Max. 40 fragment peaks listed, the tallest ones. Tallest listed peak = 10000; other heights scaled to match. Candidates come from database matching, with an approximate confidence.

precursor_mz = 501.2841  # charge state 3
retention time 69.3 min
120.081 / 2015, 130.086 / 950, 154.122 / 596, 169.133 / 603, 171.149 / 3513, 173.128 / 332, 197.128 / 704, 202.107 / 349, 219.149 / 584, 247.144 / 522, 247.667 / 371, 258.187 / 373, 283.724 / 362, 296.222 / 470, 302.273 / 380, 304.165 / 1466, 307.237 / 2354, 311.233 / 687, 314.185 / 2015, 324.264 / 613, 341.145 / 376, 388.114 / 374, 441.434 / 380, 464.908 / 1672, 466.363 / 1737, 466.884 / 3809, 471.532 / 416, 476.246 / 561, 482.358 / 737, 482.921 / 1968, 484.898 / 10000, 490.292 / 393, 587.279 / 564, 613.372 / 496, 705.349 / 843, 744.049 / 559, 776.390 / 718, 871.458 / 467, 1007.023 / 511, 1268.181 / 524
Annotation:
* 476.246 = y(4)+
* 705.349 = y(6)+
* 776.390 = y(7)+
* 247.144 = b(2)+
* 304.165 = b(3)+
* 613.372 = b(6)+
* 130.086 = y(1)-NH3+
* 587.279 = y(5)-NH3+
* 871.458 = y(8)-H2O+
* 219.149 = a(2)+
* 120.081 = imm F
Ranking:
1. VFGIPVIATQQNSK (0.90)
Chemical formula: C68H112N18O20
Theoretical neutral mass: 1500.8300 Da
Precursor mass error: +0.3 ppm
Explained intensity: 20%
Source protein: Isochorismatase (THSYN_24295, A0A2K8UE59)
Residues: 45-58
Organism: Candidatus Thiodictyon
Neutral mass: 1500.830 Da
Order taken from the database: V1-F2, I4-V6, T9-Q10, Q11-K14

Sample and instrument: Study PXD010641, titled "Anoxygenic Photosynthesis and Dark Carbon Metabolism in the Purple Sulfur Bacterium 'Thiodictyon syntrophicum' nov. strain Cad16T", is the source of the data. This one is from Candidatus Thiodictyon syntrophicum str. Cad16. Sample conditions: strain: Cad16T; genome: GCA_002813775.1; material: cells from in situ dialysis bag culture; medium: autotrophic Pfennig's medium II; setting: Lake Cadagno chemocline, in situ. Peptides were produced with trypsin as the protease. Peptides were fragmented with HCD and the spectra were recorded on Q Exactive.